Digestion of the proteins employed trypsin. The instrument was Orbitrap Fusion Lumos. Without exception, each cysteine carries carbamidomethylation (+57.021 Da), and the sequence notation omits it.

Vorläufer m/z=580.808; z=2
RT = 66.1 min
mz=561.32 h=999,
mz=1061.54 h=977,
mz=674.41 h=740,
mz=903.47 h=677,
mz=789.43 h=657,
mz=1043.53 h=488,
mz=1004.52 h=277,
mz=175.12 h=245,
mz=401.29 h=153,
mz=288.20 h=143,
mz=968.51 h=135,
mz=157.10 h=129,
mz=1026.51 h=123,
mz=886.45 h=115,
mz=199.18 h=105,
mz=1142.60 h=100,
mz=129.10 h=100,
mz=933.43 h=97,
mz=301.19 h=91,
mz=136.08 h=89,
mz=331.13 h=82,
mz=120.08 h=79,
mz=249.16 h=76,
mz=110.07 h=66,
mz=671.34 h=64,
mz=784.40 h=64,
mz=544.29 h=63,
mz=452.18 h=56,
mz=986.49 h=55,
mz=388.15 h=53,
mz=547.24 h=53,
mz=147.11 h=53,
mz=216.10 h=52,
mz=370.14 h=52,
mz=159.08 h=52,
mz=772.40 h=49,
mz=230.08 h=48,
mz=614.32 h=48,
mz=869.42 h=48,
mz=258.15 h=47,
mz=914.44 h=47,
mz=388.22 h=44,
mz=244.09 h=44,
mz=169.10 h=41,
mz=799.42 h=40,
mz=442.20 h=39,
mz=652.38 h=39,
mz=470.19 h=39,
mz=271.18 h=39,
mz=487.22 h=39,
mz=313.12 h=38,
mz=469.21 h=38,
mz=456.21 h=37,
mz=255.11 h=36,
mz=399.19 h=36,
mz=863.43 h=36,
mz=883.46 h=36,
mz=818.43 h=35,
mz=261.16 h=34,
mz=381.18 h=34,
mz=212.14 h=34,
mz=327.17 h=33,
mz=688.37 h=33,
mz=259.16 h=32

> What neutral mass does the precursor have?
1159.601 Da = 2 × (m/z − 1.00728).

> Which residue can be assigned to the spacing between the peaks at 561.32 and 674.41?
The match is leucine or isoleucine (L/I): gap 113.09, residue mass 113.08.

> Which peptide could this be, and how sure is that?
VGTNDICLIR
Match confidence: high

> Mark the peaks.
129.10 a2, 157.10 b2, 159.08 internal GT, 175.12 y1, 216.10 internal TN, 230.08 internal ND, 258.15 b3, 271.18 y2-NH3, 288.20 y2, 313.12 internal TND-H2O, 331.13 internal TND, 388.15 internal GTND, 401.29 y3, 469.21 b5-H2O, 470.19 b5-NH3, 487.22 b5, 544.29 y4-NH3, 561.32 y4, 674.41 y5, 789.43 y6, 886.45 y7-NH3, 903.47 y7, 986.49 b9, 1004.52 y8, 1043.53 y9-H2O, 1061.54 y9

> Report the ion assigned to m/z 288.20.
That peak, m/z 288.20, is y2: the last 2 residues (IR), charge 1+.

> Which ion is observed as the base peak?
The peak at m/z 561.32 is y4: the last 4 residues (CLIR), charge 1+.

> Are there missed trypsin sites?
The peptide contains none.

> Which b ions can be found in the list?
b2, b3, b5 and b9.